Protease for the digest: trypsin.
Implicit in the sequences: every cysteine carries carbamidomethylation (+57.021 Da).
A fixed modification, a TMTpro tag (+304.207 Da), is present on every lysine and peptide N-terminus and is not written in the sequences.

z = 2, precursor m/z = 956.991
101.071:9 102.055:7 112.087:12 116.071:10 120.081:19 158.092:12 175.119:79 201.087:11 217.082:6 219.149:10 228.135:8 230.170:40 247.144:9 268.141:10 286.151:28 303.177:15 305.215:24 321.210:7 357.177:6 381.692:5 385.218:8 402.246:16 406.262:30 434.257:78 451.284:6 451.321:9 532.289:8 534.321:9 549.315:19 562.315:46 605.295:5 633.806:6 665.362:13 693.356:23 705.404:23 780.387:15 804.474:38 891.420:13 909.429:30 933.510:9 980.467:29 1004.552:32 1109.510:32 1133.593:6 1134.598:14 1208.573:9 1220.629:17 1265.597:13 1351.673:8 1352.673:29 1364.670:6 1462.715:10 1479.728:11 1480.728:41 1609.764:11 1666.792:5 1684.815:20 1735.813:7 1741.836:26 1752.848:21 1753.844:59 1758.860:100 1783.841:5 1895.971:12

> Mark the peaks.
175.119 (y1) | 303.177 (y2) | 402.246 (y3) | 549.315 (y4) | 705.404 (y6) | 804.474 (y7) | 933.510 (y8) | 1004.552 (y9) | 1133.593 (y10) | 1220.629 (y11) | 1351.673 (y12) | 1479.728 (y13) | 434.257 (b1) | 562.315 (b2) | 693.356 (b3) | 780.387 (b4) | 909.429 (b5) | 980.467 (b6) | 1109.510 (b7) | 1208.573 (b8) | 1265.597 (b9) | 1364.670 (b10) | 158.092 (y1-NH3) | 286.151 (y2-NH3) | 385.218 (y3-NH3) | 532.289 (y4-NH3) | 891.420 (b5-H2O) | 406.262 (a1) | 534.321 (a2) | 665.362 (a3) | 201.087 (int EA) | 217.082 (int SE) | 219.149 (int VF-CO) | 228.135 (int VQ) | 247.144 (int VF) | 357.177 (int AEVG) | 101.071 (immonium Q) | 102.055 (immonium E) | 112.087 (immonium R-NH3) | 120.081 (immonium F) | 305.215 (cleaved tag)

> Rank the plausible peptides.
EQMSEAEVGVFVQR
Estimated confidence: almost certain, 99%

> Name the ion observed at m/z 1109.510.
m/z 1109.510: b7, the first 7 residues (EQMSEAE), charge 1+.

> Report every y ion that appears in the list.
y1, y2, y3, y4, y6, y7, y8, y9, y10, y11, y12 and y13.